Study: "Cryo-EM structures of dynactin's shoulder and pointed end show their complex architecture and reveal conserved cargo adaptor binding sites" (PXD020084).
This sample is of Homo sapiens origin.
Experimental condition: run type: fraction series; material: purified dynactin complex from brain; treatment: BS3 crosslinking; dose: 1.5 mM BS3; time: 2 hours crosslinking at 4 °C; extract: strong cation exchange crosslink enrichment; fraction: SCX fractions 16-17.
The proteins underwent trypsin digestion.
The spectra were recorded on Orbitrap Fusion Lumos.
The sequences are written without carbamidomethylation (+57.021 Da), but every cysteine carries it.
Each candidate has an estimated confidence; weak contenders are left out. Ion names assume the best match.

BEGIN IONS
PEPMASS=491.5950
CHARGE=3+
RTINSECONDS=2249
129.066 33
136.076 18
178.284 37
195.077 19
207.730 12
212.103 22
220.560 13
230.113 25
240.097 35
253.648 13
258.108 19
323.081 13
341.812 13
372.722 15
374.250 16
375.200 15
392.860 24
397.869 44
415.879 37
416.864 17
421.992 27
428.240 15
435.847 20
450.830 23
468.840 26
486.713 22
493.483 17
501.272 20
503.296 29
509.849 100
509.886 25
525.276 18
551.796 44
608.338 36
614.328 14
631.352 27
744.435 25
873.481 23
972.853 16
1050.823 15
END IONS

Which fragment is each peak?
y3 +ARK (374.250), y4 +E (503.296), y5 +Q (631.352), y6 +L (744.435), y6 2+ (372.722), y7 +E (873.481), y8 2+ +Q (501.272), y9 2+ +T (551.796), y10 2+ +L (608.338), b2 +EQ (258.108), y5-NH3 (614.328), y7-H2O 2+ (428.240), b2-H2O (240.097), a2 (230.113)

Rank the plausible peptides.
EQLTQELQEARK (0.99)